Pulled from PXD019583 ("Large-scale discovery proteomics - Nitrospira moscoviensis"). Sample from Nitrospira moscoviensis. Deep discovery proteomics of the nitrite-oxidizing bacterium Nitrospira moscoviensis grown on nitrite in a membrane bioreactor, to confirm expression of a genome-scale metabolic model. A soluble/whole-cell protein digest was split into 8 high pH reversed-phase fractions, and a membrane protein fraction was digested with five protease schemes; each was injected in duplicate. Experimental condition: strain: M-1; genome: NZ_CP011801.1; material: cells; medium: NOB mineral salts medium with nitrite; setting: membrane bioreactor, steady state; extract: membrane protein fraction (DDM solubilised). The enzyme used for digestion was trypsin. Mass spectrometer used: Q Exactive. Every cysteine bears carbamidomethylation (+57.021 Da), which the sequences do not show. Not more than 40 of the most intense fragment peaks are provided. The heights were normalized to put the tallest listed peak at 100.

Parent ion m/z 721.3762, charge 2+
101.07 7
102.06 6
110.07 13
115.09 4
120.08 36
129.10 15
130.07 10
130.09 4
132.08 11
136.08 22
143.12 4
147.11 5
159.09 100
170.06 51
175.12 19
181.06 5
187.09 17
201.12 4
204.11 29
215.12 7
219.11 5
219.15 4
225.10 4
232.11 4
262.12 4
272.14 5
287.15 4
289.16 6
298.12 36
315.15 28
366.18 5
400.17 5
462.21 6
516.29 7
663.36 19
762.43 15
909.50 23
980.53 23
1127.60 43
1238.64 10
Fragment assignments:
175.12	y1 +R
289.16	y2 +N
516.29	y4 +NI
663.36	y5 +F
762.43	y6 +V
909.50	y7 +F
980.53	y8 +A
1127.60	y9 +F
315.15	b2 +WQ
462.21	b3 +F
272.14	y2-NH3
1238.64	y10-NH3
298.12	b2-NH3
287.15	a2
219.11	internal-FA
262.12	internal-FN
366.18	internal-FAF
101.07	imm(Q)
120.08	imm(F)
159.09	imm(W)
Peptide candidates:
1) WQFAFVFNINR: 0.99
Monoisotopic mass: 1440.7303 Da | Cleavages seen: 8 of 10 | Order not shown by the fragments: W1-Q2, N8-I9